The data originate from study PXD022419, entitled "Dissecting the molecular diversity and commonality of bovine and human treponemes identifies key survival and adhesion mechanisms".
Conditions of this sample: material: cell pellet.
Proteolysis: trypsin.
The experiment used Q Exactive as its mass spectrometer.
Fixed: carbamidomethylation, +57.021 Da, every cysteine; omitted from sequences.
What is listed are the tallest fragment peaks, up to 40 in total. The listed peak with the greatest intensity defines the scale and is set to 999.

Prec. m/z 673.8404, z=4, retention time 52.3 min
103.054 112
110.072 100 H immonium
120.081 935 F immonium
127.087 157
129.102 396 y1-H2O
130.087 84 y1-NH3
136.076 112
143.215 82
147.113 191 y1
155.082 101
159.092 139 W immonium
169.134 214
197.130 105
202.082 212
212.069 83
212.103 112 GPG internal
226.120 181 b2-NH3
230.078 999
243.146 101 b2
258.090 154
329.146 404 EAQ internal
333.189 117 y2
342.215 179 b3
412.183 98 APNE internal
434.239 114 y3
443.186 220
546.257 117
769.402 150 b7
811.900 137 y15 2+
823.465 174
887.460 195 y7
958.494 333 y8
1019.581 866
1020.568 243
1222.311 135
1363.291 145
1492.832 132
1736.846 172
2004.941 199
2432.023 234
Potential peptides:
1. NKVPCIGFGPGAEAQAHAPNEITWK (0.90)
Mods: only the fixed ones; Formula: C120H182N34O35S; Calculated mass: 2691.3228 Da; Mass error: +3.6 ppm; Bonds covered: 9 of 24; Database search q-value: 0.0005; Protein: Peptidase M20 dimerisation domain-containing protein (HMPREF9195_00458, A0AA87TFN8); Residues: 403-427; Precursor neutral mass: 2691.332 Da